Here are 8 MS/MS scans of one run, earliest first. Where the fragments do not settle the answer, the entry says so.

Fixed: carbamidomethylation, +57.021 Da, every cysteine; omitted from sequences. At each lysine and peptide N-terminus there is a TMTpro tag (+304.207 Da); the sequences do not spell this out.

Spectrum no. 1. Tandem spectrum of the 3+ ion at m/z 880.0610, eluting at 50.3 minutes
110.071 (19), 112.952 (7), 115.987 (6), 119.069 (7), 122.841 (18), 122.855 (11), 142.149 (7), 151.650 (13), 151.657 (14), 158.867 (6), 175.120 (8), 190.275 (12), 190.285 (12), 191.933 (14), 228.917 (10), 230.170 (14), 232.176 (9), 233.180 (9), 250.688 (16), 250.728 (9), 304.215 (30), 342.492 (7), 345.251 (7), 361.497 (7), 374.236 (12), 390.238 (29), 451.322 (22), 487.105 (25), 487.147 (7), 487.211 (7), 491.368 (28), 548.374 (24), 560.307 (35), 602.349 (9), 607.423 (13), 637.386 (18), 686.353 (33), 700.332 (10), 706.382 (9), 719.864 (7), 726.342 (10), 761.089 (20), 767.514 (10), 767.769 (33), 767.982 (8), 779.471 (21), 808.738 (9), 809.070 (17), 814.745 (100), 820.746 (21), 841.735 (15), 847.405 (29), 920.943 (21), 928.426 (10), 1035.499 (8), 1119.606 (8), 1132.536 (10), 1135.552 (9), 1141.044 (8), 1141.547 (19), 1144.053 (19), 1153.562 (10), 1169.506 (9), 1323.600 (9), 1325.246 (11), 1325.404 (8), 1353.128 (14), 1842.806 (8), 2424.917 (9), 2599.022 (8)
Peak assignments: 175.12 is y1; 607.42 is y2; 304.22 is y2++; 779.47 is y4; 390.24 is y4++; 1119.61 is y8; 560.31 is y8++; 686.35 is y10++; 700.33 is b3; 920.94 is y15-H3PO4++; 602.35 is b3-H3PO4; 1169.51 is b8-H3PO4; 847.41 is prec-H3PO4+++; 110.07 is imm(H)
ID: S(ph)LDGVS(ph)EN(deam)HDAGPDGDKR (moderate, 65%) / anything else (very low, 35%)

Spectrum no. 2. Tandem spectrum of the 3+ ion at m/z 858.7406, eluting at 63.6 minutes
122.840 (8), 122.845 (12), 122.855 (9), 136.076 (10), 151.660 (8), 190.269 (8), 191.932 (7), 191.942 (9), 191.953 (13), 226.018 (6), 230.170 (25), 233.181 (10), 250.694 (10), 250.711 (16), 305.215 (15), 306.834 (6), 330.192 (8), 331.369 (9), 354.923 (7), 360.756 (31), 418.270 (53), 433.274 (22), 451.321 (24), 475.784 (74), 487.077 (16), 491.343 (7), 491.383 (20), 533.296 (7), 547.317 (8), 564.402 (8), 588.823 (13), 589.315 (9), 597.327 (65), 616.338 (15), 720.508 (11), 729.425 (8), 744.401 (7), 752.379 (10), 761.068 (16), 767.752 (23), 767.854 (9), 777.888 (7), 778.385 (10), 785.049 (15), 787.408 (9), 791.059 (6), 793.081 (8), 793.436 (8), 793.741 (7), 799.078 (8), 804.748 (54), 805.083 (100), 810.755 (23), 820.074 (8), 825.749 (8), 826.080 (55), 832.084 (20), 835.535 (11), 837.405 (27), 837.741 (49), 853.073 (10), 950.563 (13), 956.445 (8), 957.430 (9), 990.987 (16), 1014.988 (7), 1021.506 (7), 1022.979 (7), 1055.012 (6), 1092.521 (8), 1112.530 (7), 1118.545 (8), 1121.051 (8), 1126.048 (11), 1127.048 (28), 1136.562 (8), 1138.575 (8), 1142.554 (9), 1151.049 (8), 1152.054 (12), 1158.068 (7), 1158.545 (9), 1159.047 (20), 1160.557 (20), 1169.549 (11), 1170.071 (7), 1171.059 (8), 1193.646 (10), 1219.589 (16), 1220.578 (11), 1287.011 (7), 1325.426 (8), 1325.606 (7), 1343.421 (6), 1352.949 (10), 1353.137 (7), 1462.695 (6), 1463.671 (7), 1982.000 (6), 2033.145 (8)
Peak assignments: 451.32 is y1; 564.40 is y2; 720.51 is y3; 360.76 is y3++; 835.54 is y4; 418.27 is y4++; 950.56 is y5; 475.78 is y5++; 533.30 is y6++; 1193.65 is y7; 597.33 is y7++; 433.27 is b1; 547.32 is b2; 956.45 is b5; 616.34 is b3-H3PO4; 729.43 is b4-H3PO4; 826.08 is prec-H3PO4+++; 837.41 is prec-CH4SO+++; 853.07 is prec-NH3+++; 136.08 is imm(Y); 305.22 is whole tag; 837.74 is prec-CH4SO+++ 13C
ID: QNS(ph)LEYM(ox)DQN(deam)DDRLK (high, 90%)
Species: Mus musculus
Order not fixed by the main ion series: S3-E5, Y6-D8

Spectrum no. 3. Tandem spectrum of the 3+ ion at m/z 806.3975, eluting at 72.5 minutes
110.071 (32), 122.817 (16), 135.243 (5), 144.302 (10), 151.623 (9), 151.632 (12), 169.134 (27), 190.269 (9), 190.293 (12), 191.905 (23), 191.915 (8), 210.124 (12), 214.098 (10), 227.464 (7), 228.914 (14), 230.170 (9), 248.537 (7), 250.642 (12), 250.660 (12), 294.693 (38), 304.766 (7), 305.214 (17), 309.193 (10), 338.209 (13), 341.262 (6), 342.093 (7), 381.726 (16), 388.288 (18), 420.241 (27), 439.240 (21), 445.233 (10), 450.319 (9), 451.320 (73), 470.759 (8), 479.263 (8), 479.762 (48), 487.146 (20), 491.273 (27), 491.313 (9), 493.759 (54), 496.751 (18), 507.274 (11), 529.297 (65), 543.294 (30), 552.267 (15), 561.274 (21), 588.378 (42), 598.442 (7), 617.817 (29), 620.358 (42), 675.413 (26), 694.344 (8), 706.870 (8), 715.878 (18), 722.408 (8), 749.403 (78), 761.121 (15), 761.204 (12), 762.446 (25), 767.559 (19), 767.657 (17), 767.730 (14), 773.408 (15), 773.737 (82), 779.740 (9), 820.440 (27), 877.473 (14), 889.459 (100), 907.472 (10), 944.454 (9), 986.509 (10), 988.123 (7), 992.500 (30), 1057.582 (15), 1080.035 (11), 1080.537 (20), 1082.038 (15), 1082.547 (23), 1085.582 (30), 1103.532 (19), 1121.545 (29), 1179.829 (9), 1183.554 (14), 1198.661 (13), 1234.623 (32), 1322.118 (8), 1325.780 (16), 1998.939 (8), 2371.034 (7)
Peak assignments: 451.32 is y1; 588.38 is y2; 294.69 is y2++; 675.41 is y3; 338.21 is y3++; 762.45 is y4; 381.73 is y4++; 877.47 is y5; 439.24 is y5++; 992.50 is y6; 496.75 is y6++; 1121.55 is y7; 561.27 is y7++; 1234.62 is y8; 617.82 is y8++; 715.88 is y10++; 420.24 is b1; 507.27 is b2; 620.36 is b3; 749.40 is b4; 820.44 is b5; 1183.55 is b8; 1103.53 is y7-H2O; 552.27 is y7-H2O++; 706.87 is y10-H2O++; 889.46 is b6-H3PO4; 986.51 is b7-H3PO4; 1085.58 is b8-H3PO4; 1198.66 is b9-H3PO4; 773.74 is prec-H3PO4+++; 110.07 is imm(H); 305.21 is whole tag
ID: DSLEAS(ph)PVLEDN(deam)SSHK (high, 90%)
Species: Mus musculus
Order not fixed by the main ion series: P7-V8

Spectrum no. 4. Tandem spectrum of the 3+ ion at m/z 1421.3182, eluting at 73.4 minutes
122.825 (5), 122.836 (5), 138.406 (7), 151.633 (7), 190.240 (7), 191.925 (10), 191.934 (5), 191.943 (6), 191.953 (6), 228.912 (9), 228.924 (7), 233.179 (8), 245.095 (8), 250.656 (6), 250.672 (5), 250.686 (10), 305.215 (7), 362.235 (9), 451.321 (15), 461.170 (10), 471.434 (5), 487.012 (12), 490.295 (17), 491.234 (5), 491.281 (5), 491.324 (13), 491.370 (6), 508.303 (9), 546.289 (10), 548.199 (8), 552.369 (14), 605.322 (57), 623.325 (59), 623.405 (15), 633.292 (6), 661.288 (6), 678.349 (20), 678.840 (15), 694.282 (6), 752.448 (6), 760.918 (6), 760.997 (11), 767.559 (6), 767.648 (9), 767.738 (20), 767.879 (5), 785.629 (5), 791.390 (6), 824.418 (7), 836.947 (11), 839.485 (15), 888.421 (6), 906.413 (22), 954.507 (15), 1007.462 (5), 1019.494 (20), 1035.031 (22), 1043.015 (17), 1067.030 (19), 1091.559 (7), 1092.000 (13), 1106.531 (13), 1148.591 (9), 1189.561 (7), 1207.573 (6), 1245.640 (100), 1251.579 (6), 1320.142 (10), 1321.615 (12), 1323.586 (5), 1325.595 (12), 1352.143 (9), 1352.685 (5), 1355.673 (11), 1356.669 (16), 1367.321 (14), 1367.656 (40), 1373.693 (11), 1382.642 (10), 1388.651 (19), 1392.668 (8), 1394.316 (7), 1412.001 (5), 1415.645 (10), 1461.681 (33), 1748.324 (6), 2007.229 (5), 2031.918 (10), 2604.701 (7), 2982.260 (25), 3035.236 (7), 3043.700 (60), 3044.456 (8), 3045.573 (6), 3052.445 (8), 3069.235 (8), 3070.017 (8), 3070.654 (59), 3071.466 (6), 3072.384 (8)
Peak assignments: 451.32 is y1; 552.37 is y2; 623.41 is y3; 752.45 is y4; 839.49 is y5; 954.51 is y6; 1091.56 is y7; 546.29 is y7++; 1148.59 is y8; 1245.64 is y9; 623.33 is y9++; 1373.69 is y10; 836.95 is y13++; 1067.03 is y17++; 1352.14 is y23++; 362.24 is b1; 490.30 is b2; 605.32 is b3; 791.39 is b5; 906.41 is b6; 1019.49 is b7; 1356.67 is y10-NH3; 678.35 is y10-H2O++; 678.84 is y10-NH3++; 1035.03 is y17-CH4SO++; 1251.58 is y21-NH3++; 1320.14 is y23-CH4SO++; 1189.56 is b9-H3PO4; 1461.68 is b13-H3PO4; 2031.92 is b19-H3PO4; 1388.65 is prec-H3PO4+++; 1415.65 is prec-NH3+++; 245.10 is int. PM(ox); 461.17 is int. EPM(ox)S; 548.20 is int. PM(ox)SES; 661.29 is int. PM(ox)SESL; 305.22 is whole tag
ID: GQN(deam)GEDLS(ph)TGGASPSAEGEPM(ox)SESLVQPGHDSEATK (high, 90%)
Species: Mus musculus
Order not fixed by the main ion series: G4-E5, S8-S13, P14-E19, P20-E23, S24-V26

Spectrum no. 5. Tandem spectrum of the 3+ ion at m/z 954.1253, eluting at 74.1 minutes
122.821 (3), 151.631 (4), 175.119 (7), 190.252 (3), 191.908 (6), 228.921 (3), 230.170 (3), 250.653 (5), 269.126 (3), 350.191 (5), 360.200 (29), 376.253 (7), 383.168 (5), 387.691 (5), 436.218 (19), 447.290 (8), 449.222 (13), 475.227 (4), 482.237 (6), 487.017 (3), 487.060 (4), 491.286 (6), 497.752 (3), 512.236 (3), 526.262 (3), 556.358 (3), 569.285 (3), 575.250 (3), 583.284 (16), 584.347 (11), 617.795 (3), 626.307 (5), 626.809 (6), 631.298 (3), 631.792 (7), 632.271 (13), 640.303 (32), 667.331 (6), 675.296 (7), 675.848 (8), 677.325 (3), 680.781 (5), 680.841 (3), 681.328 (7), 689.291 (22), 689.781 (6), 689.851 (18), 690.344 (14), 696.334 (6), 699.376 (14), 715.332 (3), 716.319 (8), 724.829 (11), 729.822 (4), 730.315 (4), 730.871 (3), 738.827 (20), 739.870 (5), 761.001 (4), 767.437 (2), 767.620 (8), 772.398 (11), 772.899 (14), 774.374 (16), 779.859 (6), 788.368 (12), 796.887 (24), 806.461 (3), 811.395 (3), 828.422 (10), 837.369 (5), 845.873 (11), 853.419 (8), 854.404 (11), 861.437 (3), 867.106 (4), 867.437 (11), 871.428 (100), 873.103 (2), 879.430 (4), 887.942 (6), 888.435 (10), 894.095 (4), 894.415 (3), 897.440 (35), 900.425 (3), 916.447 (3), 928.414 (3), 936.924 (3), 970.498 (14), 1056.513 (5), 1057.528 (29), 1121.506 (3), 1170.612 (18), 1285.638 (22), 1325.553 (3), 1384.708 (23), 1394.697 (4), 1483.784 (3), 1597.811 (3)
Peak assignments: 175.12 is y1; 360.20 is y3; 475.23 is y4; 677.33 is y6; 774.37 is y7; 387.69 is y7++; 871.43 is y8; 436.22 is y8++; 970.50 is y9; 1057.53 is y10; 1170.61 is y11; 1285.64 is y12; 1384.71 is y13; 1483.78 is y14; 1597.81 is y15; 376.25 is b1; 447.29 is b2; 584.35 is b3; 699.38 is b4; 350.19 is b4++; 828.42 is b5; 575.25 is b8++; 632.27 is b9++; 689.29 is b10++; 738.83 is b11++; 788.37 is b12++; 845.87 is b13++; 853.42 is y8-H2O; 854.40 is y8-NH3; 897.44 is b6-H3PO4; 449.22 is b6-H3PO4++; 497.75 is b7-H3PO4++; 526.26 is b8-H3PO4++; 583.28 is b9-H3PO4++; 640.30 is b10-H3PO4++; 680.78 is b10-NH3++; 729.82 is b11-H2O++; 730.32 is b11-NH3++; 796.89 is b13-H3PO4++; 837.37 is b13-NH3++; 936.92 is b15-H2O++; 556.36 is a3; 269.13 is int. PGN; 383.17 is int. PGNN; 482.24 is int. PGNNV; 512.24 is int. PPTTD
ID: AAHDES(ph)PGNNVVDISVPPTTDGQR (very high, 99%)
Species: Mus musculus
Order not fixed by the main ion series: S6-G8, G22-Q23

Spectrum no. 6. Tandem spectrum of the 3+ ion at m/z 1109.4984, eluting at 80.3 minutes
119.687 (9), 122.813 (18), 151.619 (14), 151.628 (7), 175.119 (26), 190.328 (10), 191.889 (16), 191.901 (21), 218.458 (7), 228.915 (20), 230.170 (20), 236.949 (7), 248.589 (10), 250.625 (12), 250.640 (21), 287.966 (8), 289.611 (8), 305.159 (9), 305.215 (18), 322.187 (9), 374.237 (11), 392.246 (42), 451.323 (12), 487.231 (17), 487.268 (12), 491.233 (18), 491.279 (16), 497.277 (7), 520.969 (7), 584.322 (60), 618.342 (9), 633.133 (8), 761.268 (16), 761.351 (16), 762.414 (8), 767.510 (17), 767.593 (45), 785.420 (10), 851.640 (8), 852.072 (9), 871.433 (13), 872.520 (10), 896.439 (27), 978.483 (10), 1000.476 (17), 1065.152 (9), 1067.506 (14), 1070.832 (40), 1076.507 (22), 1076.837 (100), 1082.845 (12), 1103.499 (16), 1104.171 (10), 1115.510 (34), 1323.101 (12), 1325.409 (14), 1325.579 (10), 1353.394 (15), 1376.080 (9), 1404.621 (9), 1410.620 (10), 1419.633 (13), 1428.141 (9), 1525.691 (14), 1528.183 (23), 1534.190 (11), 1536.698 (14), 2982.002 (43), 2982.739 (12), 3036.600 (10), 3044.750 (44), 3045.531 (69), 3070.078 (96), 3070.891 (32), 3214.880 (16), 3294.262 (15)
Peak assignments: 175.12 is y1; 322.19 is y2; 584.32 is y4; 871.43 is y7; 1000.48 is y8; 1115.51 is y9; 896.44 is y12++; 392.25 is b1; 618.34 is b3; 305.16 is y2-NH3; 1323.10 is b20-H3PO4++; 1404.62 is b21-H3PO4++; 1076.84 is prec-H3PO4+++; 1103.50 is prec-H2O+++; 305.22 is whole tag
ID: SPQ(deam)GS(ph)SESTSSDKEDDEATDYVFR (high, 85%) / anything else (very low, 15%)
Species: Mus musculus
Order not fixed by the main ion series: P2-Q3, G4-D12, K13-D15, A18-D20, Y21-V22

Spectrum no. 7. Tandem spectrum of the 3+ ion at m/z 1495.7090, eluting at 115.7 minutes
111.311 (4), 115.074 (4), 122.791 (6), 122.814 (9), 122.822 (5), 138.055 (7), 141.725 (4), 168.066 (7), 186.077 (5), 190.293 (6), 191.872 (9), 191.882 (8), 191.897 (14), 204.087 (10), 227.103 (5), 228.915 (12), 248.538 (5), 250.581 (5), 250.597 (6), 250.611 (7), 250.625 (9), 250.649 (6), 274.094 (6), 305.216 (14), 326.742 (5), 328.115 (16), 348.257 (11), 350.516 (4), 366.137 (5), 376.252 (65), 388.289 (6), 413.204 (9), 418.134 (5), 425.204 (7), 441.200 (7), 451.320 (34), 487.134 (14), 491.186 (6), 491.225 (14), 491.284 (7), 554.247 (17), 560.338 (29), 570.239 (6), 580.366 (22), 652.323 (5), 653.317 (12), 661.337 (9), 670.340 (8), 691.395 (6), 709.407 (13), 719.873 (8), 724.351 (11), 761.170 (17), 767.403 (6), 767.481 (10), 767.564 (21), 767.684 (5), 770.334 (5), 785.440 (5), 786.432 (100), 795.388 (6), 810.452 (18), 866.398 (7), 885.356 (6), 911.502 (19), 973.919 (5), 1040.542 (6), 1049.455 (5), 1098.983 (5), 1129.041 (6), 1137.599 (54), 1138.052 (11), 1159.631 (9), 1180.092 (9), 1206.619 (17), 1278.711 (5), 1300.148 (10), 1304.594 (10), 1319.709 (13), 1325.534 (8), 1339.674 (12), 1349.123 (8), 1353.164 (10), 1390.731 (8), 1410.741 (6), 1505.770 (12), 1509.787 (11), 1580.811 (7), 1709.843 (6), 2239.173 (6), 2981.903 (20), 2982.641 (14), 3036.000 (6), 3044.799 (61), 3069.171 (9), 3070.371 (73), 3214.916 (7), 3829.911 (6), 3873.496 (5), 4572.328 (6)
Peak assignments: 451.32 is y1; 580.37 is y2; 709.41 is y3; 810.45 is y4; 911.50 is y5; 1040.54 is y6; 1137.60 is y7; 1304.59 is y8; 866.40 is y12++; 376.25 is b1; 560.34 is b3; 786.43 is b5; 1339.67 is b10; 1509.79 is b12; 1580.81 is b13; 1709.84 is b14; 691.40 is y3-H2O; 1206.62 is y8-H3PO4; 1319.71 is y9-H3PO4; 1390.73 is y10-H3PO4; 1505.77 is y11-H3PO4; 348.26 is a1; 328.12 is int. PDD; 425.20 is int. EPPT; 441.20 is int. PDDL; 554.25 is int. PPTEE; 570.24 is int. PDDLE; 653.32 is int. PPTEEV; 305.22 is whole tag
ID: APSPEPPTEEVAAETNSTPDDLEAQDALS(ph)PETTEEK with an M+1 precursor (high, 85%) / APSPEPPTEEVAAETN(deam)STPDDLEAQDALS(ph)PETTEEK (very low, 10%) / APSPEPPTEEVAAETNSTPDDLEAQ(deam)DALS(ph)PETTEEK (very low, 5%)
A deamidated peptide is hard to tell from a heavier isotope of the unmodified one.
Species: Mus musculus
Order not fixed by the main ion series: P2-S3, P4-E5, P6-E10, V11-A12, T15-A24, Q25-L28

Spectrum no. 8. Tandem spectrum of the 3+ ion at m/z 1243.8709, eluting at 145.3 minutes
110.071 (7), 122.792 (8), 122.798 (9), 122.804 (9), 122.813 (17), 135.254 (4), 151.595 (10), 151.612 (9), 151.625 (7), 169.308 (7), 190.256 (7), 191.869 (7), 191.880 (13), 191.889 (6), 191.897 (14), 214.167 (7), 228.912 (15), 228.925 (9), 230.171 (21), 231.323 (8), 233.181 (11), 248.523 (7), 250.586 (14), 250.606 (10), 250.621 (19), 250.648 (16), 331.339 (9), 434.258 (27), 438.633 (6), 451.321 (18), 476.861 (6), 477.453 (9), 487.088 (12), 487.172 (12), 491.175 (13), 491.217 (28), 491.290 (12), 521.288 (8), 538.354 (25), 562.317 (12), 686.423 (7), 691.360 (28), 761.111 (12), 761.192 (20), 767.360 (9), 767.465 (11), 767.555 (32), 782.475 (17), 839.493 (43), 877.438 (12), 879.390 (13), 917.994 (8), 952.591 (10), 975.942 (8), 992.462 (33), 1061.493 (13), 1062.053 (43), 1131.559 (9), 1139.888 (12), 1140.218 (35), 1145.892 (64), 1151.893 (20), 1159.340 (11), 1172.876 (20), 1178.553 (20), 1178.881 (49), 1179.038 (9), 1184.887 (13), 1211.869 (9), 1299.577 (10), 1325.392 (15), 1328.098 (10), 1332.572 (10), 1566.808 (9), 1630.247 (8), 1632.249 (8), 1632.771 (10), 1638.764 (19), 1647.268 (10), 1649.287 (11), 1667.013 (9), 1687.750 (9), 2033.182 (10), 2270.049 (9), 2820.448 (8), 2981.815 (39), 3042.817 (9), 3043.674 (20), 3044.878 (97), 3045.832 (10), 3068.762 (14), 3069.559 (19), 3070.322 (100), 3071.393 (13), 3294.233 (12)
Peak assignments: 451.32 is y1; 538.35 is y2; 782.48 is y4; 839.49 is y5; 952.59 is y6; 917.99 is y13++; 434.26 is b1; 562.32 is b2; 691.36 is b3; 877.44 is b4; 992.46 is b5; 3070.32 is y23-H3PO4; 1061.49 is b6-H3PO4
ID: EQEWDS(ph)S(ph)S(ph)DGTERLPEEEEIGPFSK (low, 45%) / EQEWDS(ph)SS(ph)DGT(ph)ERLPEEEEIGPFSK (very low, 20%) / EQEWDS(ph)S(ph)SDGT(ph)ERLPEEEEIGPFSK (very low, 15%) / EQEWDSS(ph)S(ph)DGT(ph)ERLPEEEEIGPFSK (very low, 10%)
Positional isomers that this scan does not fully resolve.
Species: Mus musculus

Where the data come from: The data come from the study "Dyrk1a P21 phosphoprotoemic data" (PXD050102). In terms of species, the sample is from Mus musculus. Conditions of this sample: material: whole brain; time: postnatal day 21; extract: phosphopeptide immunoaffinity enrichment. The protein sample was treated with trypsin for digestion. For these measurements the instrument was Orbitrap Fusion and fragmentation was done by HCD.